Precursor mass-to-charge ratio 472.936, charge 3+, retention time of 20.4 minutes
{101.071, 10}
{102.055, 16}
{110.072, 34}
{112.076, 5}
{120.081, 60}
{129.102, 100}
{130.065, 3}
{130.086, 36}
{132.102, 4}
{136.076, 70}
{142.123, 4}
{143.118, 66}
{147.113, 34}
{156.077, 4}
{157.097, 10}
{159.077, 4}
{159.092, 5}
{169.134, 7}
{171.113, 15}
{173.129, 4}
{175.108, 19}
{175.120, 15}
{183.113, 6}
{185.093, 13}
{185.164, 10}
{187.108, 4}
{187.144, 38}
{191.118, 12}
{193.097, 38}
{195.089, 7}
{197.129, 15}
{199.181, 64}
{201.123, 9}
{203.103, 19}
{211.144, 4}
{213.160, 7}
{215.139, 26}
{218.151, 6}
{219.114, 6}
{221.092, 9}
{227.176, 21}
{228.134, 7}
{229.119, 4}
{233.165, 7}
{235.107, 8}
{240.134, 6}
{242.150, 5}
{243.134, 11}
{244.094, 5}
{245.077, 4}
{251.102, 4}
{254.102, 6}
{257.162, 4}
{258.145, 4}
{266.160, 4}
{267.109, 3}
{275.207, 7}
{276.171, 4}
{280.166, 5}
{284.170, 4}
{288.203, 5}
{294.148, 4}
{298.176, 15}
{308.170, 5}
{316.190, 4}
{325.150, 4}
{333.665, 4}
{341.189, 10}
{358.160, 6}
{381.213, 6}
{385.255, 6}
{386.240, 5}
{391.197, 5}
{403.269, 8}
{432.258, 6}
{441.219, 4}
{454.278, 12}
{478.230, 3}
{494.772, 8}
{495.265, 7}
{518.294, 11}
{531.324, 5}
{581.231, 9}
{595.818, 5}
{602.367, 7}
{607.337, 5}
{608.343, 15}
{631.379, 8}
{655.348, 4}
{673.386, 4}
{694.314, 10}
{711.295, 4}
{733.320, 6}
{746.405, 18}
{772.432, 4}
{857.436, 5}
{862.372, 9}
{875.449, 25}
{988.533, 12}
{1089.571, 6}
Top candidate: ILTTIEDLDQKK (confidence 0.99)
Modified residues: none
Calculated mass: 1415.7872 Da
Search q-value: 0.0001
Species: Homo sapiens
Neutral mass: 1415.786 Da
Peak assignments: 129.102 y1-H2O | 199.181 a2 | 130.086 y1-NH3 | 147.113 y1 | 875.449 y7 | 227.176 b2 | 746.405 y6 | 102.055 immonium E | 988.533 y8 | 518.294 y4 | 101.071 immonium Q | 494.772 y8^2+ | 631.379 y5 | 403.269 y3 | 275.207 y2 | 358.160 int IED | 385.255 y3-H2O | 1089.571 y9 | 857.436 y7-H2O | 386.240 y3-NH3 | 595.818 y10^2+ | 316.190 y5^2+

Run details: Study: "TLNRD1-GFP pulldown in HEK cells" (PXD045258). The sample comes from Homo sapiens. Conditions of this sample: strain: HEK293T; material: cell lysate; genotype: transient expression of GFP-TLNRD1; treatment: GFP-TLNRD1 bait; medium: DMEM with 10% fetal bovine serum; extract: GFP-Trap pulldown. Protein cleavage by trypsin. Mass spectrometer Orbitrap Fusion Lumos, fragmentation HCD.